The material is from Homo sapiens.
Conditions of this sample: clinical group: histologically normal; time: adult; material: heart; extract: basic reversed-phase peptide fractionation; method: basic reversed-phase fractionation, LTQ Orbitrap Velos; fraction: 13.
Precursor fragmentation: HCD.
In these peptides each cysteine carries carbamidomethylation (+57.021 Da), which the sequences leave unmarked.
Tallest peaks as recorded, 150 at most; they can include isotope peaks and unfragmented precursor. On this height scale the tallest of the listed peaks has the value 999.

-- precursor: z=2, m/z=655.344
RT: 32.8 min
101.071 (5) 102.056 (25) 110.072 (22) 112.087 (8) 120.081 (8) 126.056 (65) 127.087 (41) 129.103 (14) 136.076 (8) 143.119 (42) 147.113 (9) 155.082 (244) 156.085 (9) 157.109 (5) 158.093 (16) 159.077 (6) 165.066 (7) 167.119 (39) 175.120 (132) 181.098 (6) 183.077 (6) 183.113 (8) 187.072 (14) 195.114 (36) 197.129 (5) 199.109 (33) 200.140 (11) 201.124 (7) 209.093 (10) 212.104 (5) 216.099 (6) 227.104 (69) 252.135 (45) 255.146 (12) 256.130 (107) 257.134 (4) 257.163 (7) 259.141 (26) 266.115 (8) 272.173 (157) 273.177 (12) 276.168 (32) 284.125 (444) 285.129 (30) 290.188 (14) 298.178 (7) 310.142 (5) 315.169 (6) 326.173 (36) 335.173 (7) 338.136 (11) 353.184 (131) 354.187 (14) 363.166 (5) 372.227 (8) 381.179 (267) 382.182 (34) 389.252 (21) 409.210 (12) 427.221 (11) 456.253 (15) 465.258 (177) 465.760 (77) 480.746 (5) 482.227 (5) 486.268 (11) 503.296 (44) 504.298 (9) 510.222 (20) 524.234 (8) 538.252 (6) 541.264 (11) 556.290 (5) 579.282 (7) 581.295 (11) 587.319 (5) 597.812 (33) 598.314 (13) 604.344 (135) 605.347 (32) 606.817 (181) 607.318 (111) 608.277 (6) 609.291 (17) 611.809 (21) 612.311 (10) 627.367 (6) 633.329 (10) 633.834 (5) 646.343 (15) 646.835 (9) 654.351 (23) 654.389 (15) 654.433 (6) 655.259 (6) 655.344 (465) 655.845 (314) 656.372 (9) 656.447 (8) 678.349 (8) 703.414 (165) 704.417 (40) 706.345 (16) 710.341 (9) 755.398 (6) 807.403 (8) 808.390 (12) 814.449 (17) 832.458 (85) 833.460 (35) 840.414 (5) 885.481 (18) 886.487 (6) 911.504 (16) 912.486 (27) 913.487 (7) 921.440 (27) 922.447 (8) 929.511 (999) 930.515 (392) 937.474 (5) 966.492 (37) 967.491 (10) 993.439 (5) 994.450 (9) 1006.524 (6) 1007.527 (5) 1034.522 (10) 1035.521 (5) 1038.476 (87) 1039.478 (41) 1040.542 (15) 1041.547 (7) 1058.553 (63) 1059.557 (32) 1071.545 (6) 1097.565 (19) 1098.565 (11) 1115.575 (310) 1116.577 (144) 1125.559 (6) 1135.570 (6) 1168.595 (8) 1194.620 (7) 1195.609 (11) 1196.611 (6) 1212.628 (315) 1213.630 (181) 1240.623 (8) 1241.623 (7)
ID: PPGQ(deam)PEVTNITR (confidence 99%)
Modifications: deamidation on Q4
Molecular formula: C56H92N16O20
Protein's organism: Homo sapiens
Precursor neutral mass: 1308.673 Da
Interpreted peaks: imm(E) = 102.056 | imm(R-NH3) = 112.087 | int PG-CO = 127.087 | int PG = 155.082 | int PG isotope = 156.085 | y1-H2O = 157.109 | y1-NH3 = 158.093 | int GQ(deam)-CO = 159.077 | a2 = 167.119 | y1 = 175.120 | int VT-H2O = 183.113 | int GQ(deam) = 187.072 | b2 = 195.114 | int Q(deam)P-CO = 199.109 | int VT = 201.124 | int TN = 216.099 | int Q(deam)P = 227.104 | b3 = 252.135 | y2-NH3 = 259.141 | y2 = 276.168 | int PGQ(deam) = 284.125 | int PGQ(deam) isotope = 285.129 | int VTN = 315.169 | int PEV = 326.173 | a4 = 353.184 | a4 isotope = 354.187 | b4-H2O = 363.166 | y3-NH3 = 372.227 | b4 = 381.179 | b4 isotope = 382.182 | y3 = 389.252 | int PEVT = 427.221 | y8-H2O 2+ = 456.253 | y8 2+ = 465.258 | y8 2+ isotope = 465.760 | y4-NH3 = 486.268 | y4 = 503.296 | y4 isotope = 504.298 | int PGQ(deam)PE = 510.222 | int PEVTN = 541.264 | y5-NH3 = 587.319 | y11-H2O 2+ = 597.812 | y11-H2O 2+ isotope = 598.314 | y5 = 604.344 | y5 isotope = 605.347 | y11 2+ = 606.817 | y11 2+ isotope = 607.318 | int PGQ(deam)PEV = 609.291 | p-H2O 2+ = 646.343 | p-NH3 2+ = 646.835 | int PEVTNI = 654.351 | p 2+ = 655.344 | p 2+ isotope = 655.845 | a7 = 678.349 | y6 = 703.414 | y6 isotope = 704.417 | b7 = 706.345 | y7-H2O = 814.449 | y7 = 832.458 | y7 isotope = 833.460 | y8-H2O = 911.504 | y8-NH3 = 912.486 | y8-NH3 isotope = 913.487 | b9 = 921.440 | b9 isotope = 922.447 | y8 = 929.511 | y8 isotope = 930.515 | a10 = 1006.524 | a10 isotope = 1007.527 | b10 = 1034.522 | b10 isotope = 1035.521 | y9-H2O = 1040.542 | y9-H2O isotope = 1041.547 | y9 = 1058.553 | y9 isotope = 1059.557 | y10-H2O = 1097.565 | y10-H2O isotope = 1098.565 | y10 = 1115.575 | y10 isotope = 1116.577 | b11 = 1135.570 | y11-H2O = 1194.620 | y11-NH3 = 1195.609 | y11-NH3 isotope = 1196.611 | y11 = 1212.628 | y11 isotope = 1213.630